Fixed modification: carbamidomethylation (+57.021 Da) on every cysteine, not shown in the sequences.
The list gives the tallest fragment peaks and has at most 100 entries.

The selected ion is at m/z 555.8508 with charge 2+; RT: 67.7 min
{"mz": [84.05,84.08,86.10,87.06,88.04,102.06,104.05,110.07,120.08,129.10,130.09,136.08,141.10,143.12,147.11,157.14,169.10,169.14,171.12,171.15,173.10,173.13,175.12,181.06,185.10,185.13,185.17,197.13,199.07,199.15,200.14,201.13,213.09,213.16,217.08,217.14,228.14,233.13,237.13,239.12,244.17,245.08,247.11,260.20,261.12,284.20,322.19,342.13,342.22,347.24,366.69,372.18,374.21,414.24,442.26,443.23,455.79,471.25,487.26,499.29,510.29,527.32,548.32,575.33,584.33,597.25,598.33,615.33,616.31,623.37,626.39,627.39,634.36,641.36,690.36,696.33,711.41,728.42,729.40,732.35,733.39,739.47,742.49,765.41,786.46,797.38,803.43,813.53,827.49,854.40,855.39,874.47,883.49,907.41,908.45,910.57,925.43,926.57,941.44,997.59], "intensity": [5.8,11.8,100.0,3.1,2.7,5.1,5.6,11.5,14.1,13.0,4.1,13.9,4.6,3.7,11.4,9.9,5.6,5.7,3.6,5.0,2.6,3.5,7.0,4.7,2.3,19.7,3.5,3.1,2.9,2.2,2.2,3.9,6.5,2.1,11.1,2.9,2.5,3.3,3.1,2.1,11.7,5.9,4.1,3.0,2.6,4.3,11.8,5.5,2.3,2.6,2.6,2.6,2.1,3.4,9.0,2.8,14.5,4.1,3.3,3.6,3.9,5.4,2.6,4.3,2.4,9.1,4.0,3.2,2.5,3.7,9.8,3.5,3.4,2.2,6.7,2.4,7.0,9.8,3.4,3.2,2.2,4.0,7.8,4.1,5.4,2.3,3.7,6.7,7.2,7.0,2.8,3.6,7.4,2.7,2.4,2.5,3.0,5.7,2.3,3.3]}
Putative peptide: IAVVLEEIPK
Match confidence: 99%
Also possible: none
Mods: none
Theoretical neutral mass: 1109.6696 Da
Precursor error: +15.7 ppm
Intensity explained: 39%
Bonds covered: 7 of 9
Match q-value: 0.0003
Source protein: Syntaxin-binding protein 3 (STXBP3, O00186)
Position in protein: 297-306
Organism: Homo sapiens
Observed mass: 1109.687 Da
Termini: one end was not made by the enzyme
Stretches of unproven order: E6-I8
Fragment ions:
84.05 → immonium E-18
84.08 → immonium K-17
86.10 → immonium L/I
102.06 → immonium E
129.10 → y1-18
130.09 → y1-17
147.11 → y1
157.14 → a2
185.13 → b2
244.17 → y2
284.20 → b3
414.24 → y7(2+)
471.25 → internal-VLEE
499.29 → y9(2+)
615.33 → y5
728.42 → y6
827.49 → y7
926.57 → y8
997.59 → y9

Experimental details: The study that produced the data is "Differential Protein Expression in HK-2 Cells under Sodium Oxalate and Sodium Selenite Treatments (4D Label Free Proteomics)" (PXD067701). Origin (species): Homo sapiens. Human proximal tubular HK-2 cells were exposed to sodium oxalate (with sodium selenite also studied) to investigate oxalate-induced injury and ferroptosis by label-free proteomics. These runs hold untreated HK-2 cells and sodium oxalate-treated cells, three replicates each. Recorded for this sample: strain: HK-2; material: cells. Proteins were cut into peptides with trypsin. Spectra were recorded on Q Exactive using HCD fragmentation.